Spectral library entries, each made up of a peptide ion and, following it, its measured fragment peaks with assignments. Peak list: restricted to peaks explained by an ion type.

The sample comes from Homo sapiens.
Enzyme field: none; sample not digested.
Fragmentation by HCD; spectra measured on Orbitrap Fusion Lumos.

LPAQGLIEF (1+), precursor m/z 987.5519
183.149 18 a2
211.144 16 b2
257.124 9 int. AQG
277.118 9 y2-H2O
282.181 14 b3
284.197 11 int. GLI
297.156 84 int. PAQ
299.171 31 int. QGL
354.177 39 int. PAQG
370.209 6 int. AQGL
382.245 8 a4
393.213 5 b4-NH3
410.240 24 b4
412.255 11 int. QGLI
413.239 5 int. GLIE
439.266 56 a5
449.250 4 b5-H2O
450.234 24 b5-NH3
467.261 100 b5
552.350 88 a6
562.334 7 b6-H2O
563.319 24 b6-NH3
580.346 75 b6
665.435 25 a7
676.404 4 b7-NH3
688.368 5 y6-H2O
693.429 22 b7
706.375 4 y6
822.473 14 b8
874.465 12 y8
Confidence: high

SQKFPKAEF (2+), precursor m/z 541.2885
120.081 22 F immonium
166.086 23 y1
173.092 7 int. AE-CO
188.103 5 a2
199.071 8 b2-NH3
201.087 12 int. AE
216.098 57 b2
226.155 35 int. PK
277.118 21 y2-H2O
297.193 7 int. PKA
327.166 7 b3-NH3
344.193 10 b3
373.223 8 int. KFP
394.229 4 b7++
425.229 4 y7-NH3++
426.235 12 int. PKAE
433.742 13 y7++
444.264 8 int. FPKA
458.748 18 b8++
473.251 10 b4-H2O
488.768 6 y8-H2O++
489.262 8 y8-NH3++
491.261 39 b4
494.260 12 y4
532.776 7 precursor-NH3++
573.303 18 y5-H2O
591.314 100 y5
720.370 4 y6-H2O
738.383 65 y6
769.439 5 b7-H2O
848.465 5 y7-H2O
866.478 69 y7
916.490 11 b8
Confidence: high

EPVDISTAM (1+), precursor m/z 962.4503
199.107 5 a2
221.095 4 y2
227.102 4 b2
298.139 5 int. DIS-H2O
312.155 32 int. PVD
316.150 5 int. DIS
326.170 2 b3
423.187 100 b4-H2O
425.239 10 int. PVDI
441.198 15 b4
512.272 2 int. PVDIS
526.286 11 a5
536.272 14 b5-H2O
554.282 11 b5
623.304 7 b6-H2O
641.312 3 b6
724.350 3 b7-H2O
813.397 2 b8
Confidence: high